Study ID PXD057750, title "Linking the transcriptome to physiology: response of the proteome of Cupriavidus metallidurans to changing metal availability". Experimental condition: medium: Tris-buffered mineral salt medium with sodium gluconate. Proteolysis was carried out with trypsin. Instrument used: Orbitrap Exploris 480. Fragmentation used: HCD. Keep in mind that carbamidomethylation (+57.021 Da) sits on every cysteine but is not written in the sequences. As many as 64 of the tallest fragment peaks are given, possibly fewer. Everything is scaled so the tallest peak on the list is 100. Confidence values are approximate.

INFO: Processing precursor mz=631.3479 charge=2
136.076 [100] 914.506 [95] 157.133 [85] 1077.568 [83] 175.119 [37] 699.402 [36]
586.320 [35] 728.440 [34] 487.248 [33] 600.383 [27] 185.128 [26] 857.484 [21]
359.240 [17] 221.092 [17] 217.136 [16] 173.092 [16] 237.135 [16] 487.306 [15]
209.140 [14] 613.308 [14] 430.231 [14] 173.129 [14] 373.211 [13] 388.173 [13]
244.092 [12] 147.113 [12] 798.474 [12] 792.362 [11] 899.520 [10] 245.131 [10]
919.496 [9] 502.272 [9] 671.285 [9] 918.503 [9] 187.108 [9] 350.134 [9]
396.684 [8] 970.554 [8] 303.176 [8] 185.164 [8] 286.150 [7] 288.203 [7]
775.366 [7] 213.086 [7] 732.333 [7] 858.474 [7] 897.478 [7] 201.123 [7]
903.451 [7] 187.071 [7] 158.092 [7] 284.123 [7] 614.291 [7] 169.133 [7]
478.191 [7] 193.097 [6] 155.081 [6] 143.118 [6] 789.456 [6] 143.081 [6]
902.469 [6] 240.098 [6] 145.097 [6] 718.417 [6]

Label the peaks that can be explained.
136.076 (Y immonium) | 157.133 (a2) | 158.092 (y1-NH3) | 175.119 (y1) | 185.128 (b2) | 187.071 (GE internal) | 193.097 (YG-CO internal) | 221.092 (YG internal) | 288.203 (y2) | 350.134 (YGE internal) | 359.240 (y3) | 478.191 (YGEQ internal) | 600.383 (y5) | 728.440 (y6) | 857.484 (y7) | 897.478 (y8-NH3) | 903.451 (b8) | 914.506 (y8) | 1077.568 (y9)

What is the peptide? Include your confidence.
AIYGEQIQALR
How sure: very strong, 99%

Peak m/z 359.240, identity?
m/z 359.240 = y3; the last 3 residues (ALR), charge 1+.

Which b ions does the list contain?
b2 and b8.